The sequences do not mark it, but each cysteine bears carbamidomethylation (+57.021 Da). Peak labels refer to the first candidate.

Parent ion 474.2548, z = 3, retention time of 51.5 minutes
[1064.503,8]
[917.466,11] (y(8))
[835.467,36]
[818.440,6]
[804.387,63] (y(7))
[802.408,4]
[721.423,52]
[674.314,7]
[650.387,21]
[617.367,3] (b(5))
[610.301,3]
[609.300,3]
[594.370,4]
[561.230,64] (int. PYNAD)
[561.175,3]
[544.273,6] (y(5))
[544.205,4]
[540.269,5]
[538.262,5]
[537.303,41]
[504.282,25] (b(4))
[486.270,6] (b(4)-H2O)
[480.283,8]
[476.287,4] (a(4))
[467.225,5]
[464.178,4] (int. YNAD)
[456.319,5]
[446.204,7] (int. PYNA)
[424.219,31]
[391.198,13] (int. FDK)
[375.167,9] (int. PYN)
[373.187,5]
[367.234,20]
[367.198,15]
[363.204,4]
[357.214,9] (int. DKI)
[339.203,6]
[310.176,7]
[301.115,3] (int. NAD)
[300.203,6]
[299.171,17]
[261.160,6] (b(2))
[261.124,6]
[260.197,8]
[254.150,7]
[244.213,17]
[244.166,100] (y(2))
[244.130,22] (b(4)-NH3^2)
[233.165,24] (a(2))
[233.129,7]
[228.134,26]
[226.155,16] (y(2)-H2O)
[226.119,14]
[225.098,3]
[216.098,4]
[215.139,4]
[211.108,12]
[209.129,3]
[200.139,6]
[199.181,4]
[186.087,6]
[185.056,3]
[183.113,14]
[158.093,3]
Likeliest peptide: IFDKIPYNADPK (confidence 0.90)
Mods: none; Formula: C67H101N15O19; Cleavages seen: 5 of 11; From protein: Sulfate adenylyltransferase (AS, O76156); Protein positions: 319-330; Protein's organism: Entamoeba histolytica; Neutral mass: 1419.743 Da
Likely also present: LNALIGGYK (2+), giving b(2) 228.134, b(3) 299.171, y(2) 310.176, y(3) 367.198, y(4) 424.219, y(5) 537.303, y(6) 650.387, y(7) 721.423, y(8) 835.467

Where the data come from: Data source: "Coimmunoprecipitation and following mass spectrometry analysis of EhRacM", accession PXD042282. The sample analysed here came from Entamoeba histolytica HM-1:IMSS. Sample details: strain: HM-1:IMSS; material: trophozoites; genotype: empty vector (pEhEx-HA mock); treatment: DSP crosslinking; medium: BIS medium; extract: anti-HA co-immunoprecipitation eluate. The proteins underwent trypsin digestion. Acquisition was done on Orbitrap Fusion Lumos.